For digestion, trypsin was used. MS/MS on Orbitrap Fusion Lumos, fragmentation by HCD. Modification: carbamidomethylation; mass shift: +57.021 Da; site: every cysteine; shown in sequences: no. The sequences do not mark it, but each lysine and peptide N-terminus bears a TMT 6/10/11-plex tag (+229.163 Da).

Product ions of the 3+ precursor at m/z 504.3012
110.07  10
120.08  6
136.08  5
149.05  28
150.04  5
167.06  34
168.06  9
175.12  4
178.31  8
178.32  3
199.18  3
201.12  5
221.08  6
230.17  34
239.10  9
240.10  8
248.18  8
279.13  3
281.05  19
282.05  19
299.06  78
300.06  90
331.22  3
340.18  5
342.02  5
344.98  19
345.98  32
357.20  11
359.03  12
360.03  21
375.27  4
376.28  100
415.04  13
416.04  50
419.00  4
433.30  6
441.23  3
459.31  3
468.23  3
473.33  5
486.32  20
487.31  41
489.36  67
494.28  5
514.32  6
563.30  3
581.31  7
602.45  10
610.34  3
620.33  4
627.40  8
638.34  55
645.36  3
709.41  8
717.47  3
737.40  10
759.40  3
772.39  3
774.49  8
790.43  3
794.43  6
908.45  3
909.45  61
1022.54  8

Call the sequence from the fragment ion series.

The neutral mass is 1509.882 Da for the 3+ precursor at m/z 504.3012.

y series read C-terminus first; origin at water plus a proton (19.018):
y1 376.28: +357.26 = K(+229.16)
y2 489.36: +113.08 = L/I
y3 602.45: +113.09 = L/I
y4 717.47: +115.02 = D
y5 774.49: +57.02 = G
From the last y ion to the whole peptide (MH+): 736.40 = an open gap

Reading from the N-terminal end, the b series starts at a proton (1.007):
b1 331.22: +330.21 = T with the terminal +229.16
b2 494.28: +163.06 = Y
b3 581.31: +87.03 = S
b4 638.34: +57.03 = G
b5 737.40: +99.06 = V
b6 794.43: +57.03 = G
b7 909.45: +115.02 = D
b8 1022.54: +113.09 = L/I
MH+ less water exceeds the last b ion by 470.34, corresponding to a gap that may be K(+229.16) + L/I (this step gives no order)

The matched peptide reads TYSGVGDLIK and has a calculated mass of 1509.881 Da. The steps do not tell L from I, so the letters chosen there are not shown by the ladders.

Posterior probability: 0.99
Interpreted peaks: immonium Y 136.08, tag ion 230.17, b1 331.22, y1 376.28, y2 489.36, b2 494.28, b3-H2O 563.30, b3 581.31, y3 602.45, a4 610.34, b4-H2O 620.33, b4 638.34, a5 709.41, y4 717.47, b5 737.40, y5 774.49, b6 794.43, b7 909.45, b8 1022.54